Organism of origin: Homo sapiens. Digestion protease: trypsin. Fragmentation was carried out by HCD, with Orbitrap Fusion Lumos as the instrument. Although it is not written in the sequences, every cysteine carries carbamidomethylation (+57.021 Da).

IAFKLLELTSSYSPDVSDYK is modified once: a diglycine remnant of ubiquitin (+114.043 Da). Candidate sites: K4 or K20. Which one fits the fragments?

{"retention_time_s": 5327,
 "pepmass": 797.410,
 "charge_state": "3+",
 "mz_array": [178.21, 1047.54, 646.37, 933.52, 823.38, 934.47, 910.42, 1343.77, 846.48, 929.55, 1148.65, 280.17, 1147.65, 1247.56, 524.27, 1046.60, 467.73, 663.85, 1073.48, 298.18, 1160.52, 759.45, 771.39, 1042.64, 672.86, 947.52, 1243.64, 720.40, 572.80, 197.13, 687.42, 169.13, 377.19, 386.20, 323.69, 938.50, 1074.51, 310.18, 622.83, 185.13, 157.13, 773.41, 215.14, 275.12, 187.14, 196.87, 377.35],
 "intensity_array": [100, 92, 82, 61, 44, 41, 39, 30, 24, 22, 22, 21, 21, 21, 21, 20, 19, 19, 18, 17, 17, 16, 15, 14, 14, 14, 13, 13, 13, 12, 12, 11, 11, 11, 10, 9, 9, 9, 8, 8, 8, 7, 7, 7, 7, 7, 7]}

Looking at y_7 at 823.38, y_8 at 910.42 and b_7 at 929.55, the match is with K4, not with K20. The peptide is IAFK[GG]LLELTSSYSPDVSDYK, with the modification on K4.

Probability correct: 0.98
Peak annotations: y_2 = 310.18, y_7 = 823.38, y_8 = 910.42, y_9 = 1073.48, y_10 = 1160.52, y_11 = 1247.56, b_2 = 185.13, b_5 = 687.42, b_7 = 929.55, b_8 = 1042.64, a_2 = 157.13
Likely co-fragmented peptide: HHGPQTLYLPVTLSSIPVFQR (3+, m/z 797.44): y_5 = 646.37, b_7 = 771.39, y_7 = 846.48, y_8 = 933.52, y_9 = 1046.60, b_9 = 1047.54, y_10 = 1147.65, y_12 = 1343.77